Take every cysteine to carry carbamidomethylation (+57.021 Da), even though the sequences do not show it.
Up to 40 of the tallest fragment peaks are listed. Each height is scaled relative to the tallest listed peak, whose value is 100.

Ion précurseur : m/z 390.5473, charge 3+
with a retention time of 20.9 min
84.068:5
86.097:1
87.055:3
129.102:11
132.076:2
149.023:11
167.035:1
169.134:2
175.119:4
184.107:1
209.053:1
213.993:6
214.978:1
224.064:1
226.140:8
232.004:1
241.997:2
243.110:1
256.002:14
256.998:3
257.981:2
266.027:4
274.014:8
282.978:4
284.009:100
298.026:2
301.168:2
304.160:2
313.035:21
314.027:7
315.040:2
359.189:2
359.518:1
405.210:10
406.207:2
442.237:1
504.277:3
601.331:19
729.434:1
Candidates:
1. NQTPKPVTER - 99%
Modified residues: none
Precursor mass error: +0.0 ppm
Source protein: Translation initiation factor IF-2 (infB, Q04LW0)
Location: 331-340
Taxon: Streptococcus pneumoniae
Neutral mass: 1168.620 Da
Order not fixed by the main ion series: N1-Q2, T3-P4
Peak identities: 87.055 -> a1; 175.119 -> y1; 243.110 -> b2; 301.168 -> y5++; 304.160 -> y2; 405.210 -> y3; 504.277 -> y4; 601.331 -> y5; 729.434 -> y6

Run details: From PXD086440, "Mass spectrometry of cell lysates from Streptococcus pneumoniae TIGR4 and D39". Species listed for the study: Streptococcus pneumoniae TIGR4 and Streptococcus pneumoniae D39. Digestion protease: trypsin. Spectra were acquired on Q Exactive HF.